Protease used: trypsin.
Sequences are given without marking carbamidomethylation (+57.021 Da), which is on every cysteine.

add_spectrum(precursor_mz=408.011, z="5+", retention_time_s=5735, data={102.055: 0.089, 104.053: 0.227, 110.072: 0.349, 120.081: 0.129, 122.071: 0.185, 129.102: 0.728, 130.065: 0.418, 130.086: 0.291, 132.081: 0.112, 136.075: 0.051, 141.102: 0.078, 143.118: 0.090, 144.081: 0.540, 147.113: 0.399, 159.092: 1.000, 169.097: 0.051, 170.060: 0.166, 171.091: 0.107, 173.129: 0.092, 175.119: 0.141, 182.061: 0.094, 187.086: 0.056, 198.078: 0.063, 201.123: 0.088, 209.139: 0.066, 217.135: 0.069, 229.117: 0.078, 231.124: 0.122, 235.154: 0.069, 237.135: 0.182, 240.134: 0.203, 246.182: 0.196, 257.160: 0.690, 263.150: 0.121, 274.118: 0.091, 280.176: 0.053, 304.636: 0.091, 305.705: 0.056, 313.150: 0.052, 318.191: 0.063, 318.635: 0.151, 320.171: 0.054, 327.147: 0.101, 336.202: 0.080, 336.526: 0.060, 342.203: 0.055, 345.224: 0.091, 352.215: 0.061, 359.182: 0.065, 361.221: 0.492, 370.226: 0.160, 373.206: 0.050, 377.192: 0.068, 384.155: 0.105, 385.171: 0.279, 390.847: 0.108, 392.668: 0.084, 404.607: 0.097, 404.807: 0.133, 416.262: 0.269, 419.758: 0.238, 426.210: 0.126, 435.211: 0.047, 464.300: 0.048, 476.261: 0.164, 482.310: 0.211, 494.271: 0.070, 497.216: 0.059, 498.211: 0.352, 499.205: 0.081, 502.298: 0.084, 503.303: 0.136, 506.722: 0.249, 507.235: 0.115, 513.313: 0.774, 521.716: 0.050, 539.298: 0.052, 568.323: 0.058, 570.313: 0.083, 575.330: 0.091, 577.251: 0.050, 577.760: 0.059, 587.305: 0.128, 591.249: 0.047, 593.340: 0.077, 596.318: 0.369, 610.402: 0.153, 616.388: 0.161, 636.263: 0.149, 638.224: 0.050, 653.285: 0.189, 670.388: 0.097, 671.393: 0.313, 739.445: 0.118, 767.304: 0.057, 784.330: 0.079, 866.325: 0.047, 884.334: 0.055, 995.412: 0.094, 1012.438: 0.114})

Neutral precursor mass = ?
From (m/z − 1.00728) × 5 we get 2035.019 Da.

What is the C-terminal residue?
The residue is lysine (K).

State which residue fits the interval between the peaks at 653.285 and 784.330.
The match is methionine (M): gap 131.045, residue mass 131.040.

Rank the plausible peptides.
KEEEHMIDWVEKHVVK
Est. probability: 99%
Competing matches: none in contention

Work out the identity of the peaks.
y1 = 147.113, y2 = 246.182, y3^2+ = 173.129, y4 = 482.310, y5 = 610.402, y5^2+ = 305.705, y6 = 739.445, y6^2+ = 370.226, y7^2+ = 419.758, y7^3+ = 280.176, y8^3+ = 342.203, y9^2+ = 570.313, b5 = 653.285, b5^2+ = 327.147, b6 = 784.330, b6^2+ = 392.668, b8 = 1012.438, b8^2+ = 506.722, y1-18 = 129.102, y1-17 = 130.086, y4-18 = 464.300, y6-18^2+ = 361.221, b2-18 = 240.134, b4-17 = 499.205, b5-17 = 636.263, b5-17^2+ = 318.635, b6-17 = 767.304, b6-17^2+ = 384.155, b8-17 = 995.412, b9-17^2+ = 591.249, parent-17^5+ = 404.607, internal ID-28 = 201.123, internal HV-28 = 209.139, internal ID = 229.117, internal HV = 237.135, internal HVV = 336.202, internal VEKH = 494.271, internal HMID = 497.216, Imm-E = 102.055, Imm-M = 104.053, Imm-H = 110.072, Imm-W = 159.092, parent-17^5+ isotope = 404.807

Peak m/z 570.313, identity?
m/z 570.313 is y9^2+: the last 9 residues (DWVEKHVVK), charge 2+.